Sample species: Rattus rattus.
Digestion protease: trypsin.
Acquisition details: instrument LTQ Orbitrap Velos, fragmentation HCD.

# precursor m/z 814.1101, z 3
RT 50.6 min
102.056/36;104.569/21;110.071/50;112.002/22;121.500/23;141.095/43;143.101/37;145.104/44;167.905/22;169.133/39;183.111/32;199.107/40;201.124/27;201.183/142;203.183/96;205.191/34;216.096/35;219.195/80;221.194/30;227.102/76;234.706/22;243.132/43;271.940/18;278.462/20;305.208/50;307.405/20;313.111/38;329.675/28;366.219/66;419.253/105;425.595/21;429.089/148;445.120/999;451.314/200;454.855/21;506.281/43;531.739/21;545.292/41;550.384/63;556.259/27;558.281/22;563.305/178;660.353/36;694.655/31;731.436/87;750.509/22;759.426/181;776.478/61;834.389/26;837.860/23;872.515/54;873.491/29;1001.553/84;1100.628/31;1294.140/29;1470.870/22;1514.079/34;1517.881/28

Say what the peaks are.
  102.06 imm(E)
  305.21 cleaved tag
  419.25 b1
  451.31 y1
  506.28 b2
  545.29 b3-18
  550.38 y2
  563.31 b3
  660.35 b4
  731.44 a5
  759.43 b5
  776.48 y4
  872.52 b6
  1001.55 b7
  1100.63 b8

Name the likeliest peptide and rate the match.
[iTRAQ8plex]-NSGPVLEVNTDFSPEVK[iTRAQ8plex]
Est. probability: 99%

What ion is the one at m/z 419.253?
m/z 419.253 represents b1, namely the first residue (N), charge 1+.

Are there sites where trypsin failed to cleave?
There are none.

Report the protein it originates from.
Serine/arginine repetitive matrix 2 (Srrm2, A0A8I6A2Y2, Rattus norvegicus), residues 1294 to 1310.

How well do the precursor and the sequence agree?
Error in ppm: -0.9 (calculated m/z 814.1108).